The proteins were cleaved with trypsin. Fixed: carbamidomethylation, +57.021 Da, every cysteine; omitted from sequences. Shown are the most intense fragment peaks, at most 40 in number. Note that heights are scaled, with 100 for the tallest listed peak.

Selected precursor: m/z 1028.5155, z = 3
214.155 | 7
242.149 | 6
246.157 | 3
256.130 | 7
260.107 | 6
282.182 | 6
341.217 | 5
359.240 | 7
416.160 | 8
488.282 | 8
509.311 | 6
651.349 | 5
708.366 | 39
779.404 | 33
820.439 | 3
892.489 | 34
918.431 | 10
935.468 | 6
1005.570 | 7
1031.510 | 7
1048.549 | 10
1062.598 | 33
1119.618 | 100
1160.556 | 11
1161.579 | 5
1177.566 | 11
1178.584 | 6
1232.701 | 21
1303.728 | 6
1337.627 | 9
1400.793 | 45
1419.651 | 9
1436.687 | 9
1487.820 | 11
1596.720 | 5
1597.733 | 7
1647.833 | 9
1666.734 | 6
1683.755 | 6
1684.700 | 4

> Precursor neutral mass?
Applying (m/z − 1.00728) × 3 yields 3082.525 Da.

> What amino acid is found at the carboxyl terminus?
R (arginine).

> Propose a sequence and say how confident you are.
QIQEAHLDIECVCSPAIGGILAGYELAR [very high]

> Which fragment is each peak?
246.157 = y2, 359.240 = y3, 488.282 = y4, 651.349 = y5, 708.366 = y6, 779.404 = y7, 892.489 = y8, 1005.570 = y9, 1062.598 = y10, 1119.618 = y11, 1232.701 = y12, 1303.728 = y13, 1400.793 = y14, 1487.820 = y15, 1647.833 = y16, 242.149 = b2, 820.439 = b7, 935.468 = b8, 1048.549 = b9, 1177.566 = b10, 1337.627 = b11, 1436.687 = b12, 1596.720 = b13, 1683.755 = b14, 918.431 = b8-NH3, 1031.510 = b9-NH3, 1160.556 = b10-NH3, 1666.734 = b14-NH3, 214.155 = a2, 256.130 = internal-SPA, 260.107 = internal-CV, 282.182 = internal-PAI, 341.217 = internal-IGGI, 416.160 = internal-CSPA, 509.311 = internal-PAIGGI, 1161.579 = b10-NH3 isotope, 1178.584 = b10 isotope, 1597.733 = b13 isotope

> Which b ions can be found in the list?
b2, b7, b8, b9, b10, b11, b12, b13 and b14.

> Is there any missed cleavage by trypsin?
It has none.